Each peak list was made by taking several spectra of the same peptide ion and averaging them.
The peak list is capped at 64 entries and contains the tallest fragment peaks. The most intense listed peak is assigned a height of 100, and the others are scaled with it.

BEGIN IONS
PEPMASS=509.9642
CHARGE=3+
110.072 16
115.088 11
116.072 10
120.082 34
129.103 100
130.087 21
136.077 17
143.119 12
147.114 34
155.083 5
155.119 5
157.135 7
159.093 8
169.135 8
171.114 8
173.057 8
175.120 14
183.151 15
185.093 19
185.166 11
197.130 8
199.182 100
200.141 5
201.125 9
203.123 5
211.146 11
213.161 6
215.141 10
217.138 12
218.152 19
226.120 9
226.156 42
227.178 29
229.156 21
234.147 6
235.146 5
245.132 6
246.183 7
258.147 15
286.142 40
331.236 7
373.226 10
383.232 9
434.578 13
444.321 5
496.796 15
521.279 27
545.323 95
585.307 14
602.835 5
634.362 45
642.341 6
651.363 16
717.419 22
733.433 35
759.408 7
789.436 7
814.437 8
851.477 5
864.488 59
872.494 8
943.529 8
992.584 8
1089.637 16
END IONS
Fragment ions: y1 at 147.114; y2 at 218.152; y3 at 331.236; y4 at 444.321; y7 at 717.419; y8 at 864.488; y9 at 992.584; y9 2+ at 496.796; y10 at 1089.637; y10 2+ at 545.323; y11 2+ at 602.835; y12 2+ at 651.363; y12 3+ at 434.578; b2 at 227.178; y1-H2O at 129.103; y1-NH3 at 130.087; y2-H2O at 200.141; y2-NH3 at 201.125; b8-NH3 at 851.477; a2 at 199.182; int LP-CO at 183.151; int LP at 211.146; int PK at 226.156; int PKF at 373.226; int PDPKF at 585.307; Imm-F at 120.082
Likeliest peptide: ILPDPKFGSELLAK
P(correct): 99%
Mods: none
Explained intensity: 60%
Backbone bonds with an ion: 10 of 13
Source protein: Small ribosomal subunit protein uS7 (rpsG, P02359)

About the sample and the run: The material is from Escherichia coli. Dissociation method: HCD.